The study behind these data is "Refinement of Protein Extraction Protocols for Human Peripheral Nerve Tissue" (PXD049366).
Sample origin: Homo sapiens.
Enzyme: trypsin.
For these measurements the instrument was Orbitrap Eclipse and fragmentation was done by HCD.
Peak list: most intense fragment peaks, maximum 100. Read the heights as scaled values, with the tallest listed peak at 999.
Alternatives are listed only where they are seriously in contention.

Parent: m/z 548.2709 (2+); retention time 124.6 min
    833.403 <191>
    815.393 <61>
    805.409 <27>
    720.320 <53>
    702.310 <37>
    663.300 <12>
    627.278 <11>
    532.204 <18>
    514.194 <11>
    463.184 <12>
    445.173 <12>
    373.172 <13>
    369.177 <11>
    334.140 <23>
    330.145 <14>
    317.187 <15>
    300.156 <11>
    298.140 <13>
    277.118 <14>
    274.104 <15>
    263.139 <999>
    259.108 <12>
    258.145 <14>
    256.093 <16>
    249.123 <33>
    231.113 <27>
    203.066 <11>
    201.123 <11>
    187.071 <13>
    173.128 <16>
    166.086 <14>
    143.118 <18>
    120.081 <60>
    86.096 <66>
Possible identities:
#1 EFADSLGIPF [0.99]
Chemical formula: C52H74N10O16
Theoretical neutral mass: 1094.5284 Da
Mass error: -1.1 ppm
Intensity explained: 94%
Backbone bonds with an ion: 6 of 9
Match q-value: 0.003
Precursor neutral mass: 1094.527 Da
Stretches of unproven order: E1-F2, A3-D4, S5-L6
Interpreted peaks: 263.139 is y2; 833.403 is b8; 86.096 is Imm-L/I; 815.393 is b8-H2O; 120.081 is Imm-F; 720.320 is b7; 702.310 is b7-H2O; 249.123 is a2; 805.409 is a8; 334.140 is internal-FAD; 532.204 is b5-H2O; 256.093 is internal-ADS-H2O; 173.128 is internal-SL-CO; 274.104 is internal-ADS; 277.118 is b2; 330.145 is b3-H2O; 166.086 is y1; 258.145 is internal-SLG; 187.071 is internal-AD; 373.172 is internal-DSLG; 445.173 is b4-H2O; 663.300 is b6; 259.108 is b2-H2O; 463.184 is b4; 201.123 is internal-SL; 203.066 is internal-DS